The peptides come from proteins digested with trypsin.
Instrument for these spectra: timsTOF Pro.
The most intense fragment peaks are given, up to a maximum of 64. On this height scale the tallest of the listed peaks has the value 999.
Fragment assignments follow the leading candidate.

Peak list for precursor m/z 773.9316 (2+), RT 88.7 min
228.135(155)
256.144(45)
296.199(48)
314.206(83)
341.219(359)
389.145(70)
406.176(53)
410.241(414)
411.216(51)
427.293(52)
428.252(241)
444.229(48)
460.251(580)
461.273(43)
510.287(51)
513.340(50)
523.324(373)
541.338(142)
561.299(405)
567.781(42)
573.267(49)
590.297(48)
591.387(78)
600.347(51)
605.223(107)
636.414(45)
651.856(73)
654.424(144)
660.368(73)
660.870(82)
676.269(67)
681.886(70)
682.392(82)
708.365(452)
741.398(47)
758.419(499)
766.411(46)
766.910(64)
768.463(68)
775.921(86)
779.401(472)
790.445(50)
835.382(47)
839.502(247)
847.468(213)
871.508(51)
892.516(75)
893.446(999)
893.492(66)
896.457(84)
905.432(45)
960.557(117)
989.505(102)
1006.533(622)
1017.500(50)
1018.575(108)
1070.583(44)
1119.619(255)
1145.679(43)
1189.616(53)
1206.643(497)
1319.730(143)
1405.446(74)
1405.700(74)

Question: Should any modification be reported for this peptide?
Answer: Nope.

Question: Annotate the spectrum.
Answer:
b2 228.135
internal IIS-H2O 296.199
internal IIS 314.206
b3 341.219
b4-H2O 410.241
internal IISL 427.293
b4 428.252
y4 460.251
a5 513.340
b5-H2O 523.324
b5 541.338
y5 561.299
b6-H2O 636.414
y12-NH3²⁺ 651.856
b6 654.424
y12²⁺ 660.368
y12²⁺ isotope 660.870
y6 708.365
b7 768.463
y7 779.401
b8 839.502
y8 893.446
y9-NH3 989.505
y9 1006.533
b10-NH3 1070.583
y10 1119.619
y11-NH3 1189.616
y11 1206.643
y12 1319.730

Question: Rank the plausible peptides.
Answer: NIISLLNAFTPSTR, 0.99

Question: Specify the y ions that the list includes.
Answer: y4, y5, y6, y7, y8, y9, y10, y11 and y12.

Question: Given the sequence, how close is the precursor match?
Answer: The error is -1.8 ppm relative to the theoretical m/z of 773.9330.

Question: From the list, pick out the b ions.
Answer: b2, b3, b4, b5, b6, b7 and b8.

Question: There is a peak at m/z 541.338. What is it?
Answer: Peak m/z 541.338 -> b5: the first 5 residues (NIISL), charge 1+.